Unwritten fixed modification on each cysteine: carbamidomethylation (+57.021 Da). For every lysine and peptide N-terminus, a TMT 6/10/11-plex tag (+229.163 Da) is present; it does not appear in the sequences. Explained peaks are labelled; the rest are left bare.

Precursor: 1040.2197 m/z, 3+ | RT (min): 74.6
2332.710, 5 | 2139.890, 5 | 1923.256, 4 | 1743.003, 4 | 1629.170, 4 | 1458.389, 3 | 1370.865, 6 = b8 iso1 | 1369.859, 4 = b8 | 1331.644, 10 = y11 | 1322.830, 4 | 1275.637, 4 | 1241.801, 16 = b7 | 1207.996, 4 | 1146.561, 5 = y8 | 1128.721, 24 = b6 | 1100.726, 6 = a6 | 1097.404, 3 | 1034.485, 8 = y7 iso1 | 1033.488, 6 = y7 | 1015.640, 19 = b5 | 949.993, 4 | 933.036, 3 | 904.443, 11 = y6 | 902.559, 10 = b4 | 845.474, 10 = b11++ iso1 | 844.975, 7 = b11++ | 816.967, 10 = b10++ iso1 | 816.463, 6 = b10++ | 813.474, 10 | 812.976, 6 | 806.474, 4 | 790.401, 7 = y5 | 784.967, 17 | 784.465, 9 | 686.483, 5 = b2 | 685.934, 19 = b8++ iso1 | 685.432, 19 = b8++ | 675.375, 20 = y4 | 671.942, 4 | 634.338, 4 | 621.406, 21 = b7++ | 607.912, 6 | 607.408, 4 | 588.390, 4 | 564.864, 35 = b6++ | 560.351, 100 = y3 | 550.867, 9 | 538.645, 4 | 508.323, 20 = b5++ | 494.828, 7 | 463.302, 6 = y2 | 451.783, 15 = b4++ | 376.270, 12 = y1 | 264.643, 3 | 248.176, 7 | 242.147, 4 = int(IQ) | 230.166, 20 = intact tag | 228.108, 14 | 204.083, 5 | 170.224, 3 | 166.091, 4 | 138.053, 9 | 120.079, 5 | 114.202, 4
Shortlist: {"VKSELLIQM[Oxidation]DGVGGALENDDPSK": 0.99}
Mods: oxidation on M9
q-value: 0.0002
Protein's organism: Mus musculus
Observed mass: 3117.637 Da

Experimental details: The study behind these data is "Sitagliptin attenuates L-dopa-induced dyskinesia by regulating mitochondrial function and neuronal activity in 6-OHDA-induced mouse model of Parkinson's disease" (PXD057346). Species sampled: Mus musculus. Digestion protease: trypsin. Measured on Orbitrap Exploris 240 (HCD).